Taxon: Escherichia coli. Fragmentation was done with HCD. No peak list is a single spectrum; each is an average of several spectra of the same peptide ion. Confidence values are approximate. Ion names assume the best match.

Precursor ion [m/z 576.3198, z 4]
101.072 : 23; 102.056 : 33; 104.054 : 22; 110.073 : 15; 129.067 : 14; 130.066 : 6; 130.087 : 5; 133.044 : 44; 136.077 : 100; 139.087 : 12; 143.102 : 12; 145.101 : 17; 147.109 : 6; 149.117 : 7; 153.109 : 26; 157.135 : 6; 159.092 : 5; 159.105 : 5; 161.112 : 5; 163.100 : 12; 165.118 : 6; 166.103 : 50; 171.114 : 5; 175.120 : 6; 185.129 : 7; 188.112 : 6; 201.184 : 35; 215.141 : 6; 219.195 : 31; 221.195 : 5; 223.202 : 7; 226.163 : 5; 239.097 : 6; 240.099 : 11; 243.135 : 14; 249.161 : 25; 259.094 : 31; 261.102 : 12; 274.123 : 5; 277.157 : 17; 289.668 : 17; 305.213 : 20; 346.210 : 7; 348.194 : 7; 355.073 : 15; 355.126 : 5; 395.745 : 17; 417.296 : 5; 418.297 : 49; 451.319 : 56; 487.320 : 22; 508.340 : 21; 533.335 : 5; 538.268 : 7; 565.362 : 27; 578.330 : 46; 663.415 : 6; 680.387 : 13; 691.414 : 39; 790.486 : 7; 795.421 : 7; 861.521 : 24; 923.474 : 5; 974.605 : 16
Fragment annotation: y1 +K[iTRAQ8plex] (451.32); y1++ (226.16); y2 +G (508.34); y3 +G (565.36); y4 +D (680.39); y5 +D (795.42); y6 +Q (923.47); b1 +[iTRAQ8plex]-I (418.30); b2 +C[Carbamidomethyl] (578.33); b3 +I (691.41); b4 +V (790.49); b5 +A (861.52); b6 +L (974.61); a3 (663.42); internal ALY (348.19); immonium Q (101.07); immonium E (102.06); immonium C(cam) (133.04); immonium Y (136.08); intact tag (305.21)
Ranking:
#1 [iTRAQ8plex]-IC[Carbamidomethyl]IVALYLEQDDGGK[iTRAQ8plex] [high, 99%]
Monoisotopic mass: 2301.2500 Da; Share of listed intensity explained: 50%; Backbone bonds with an ion: 12 of 14; Organism: Escherichia coli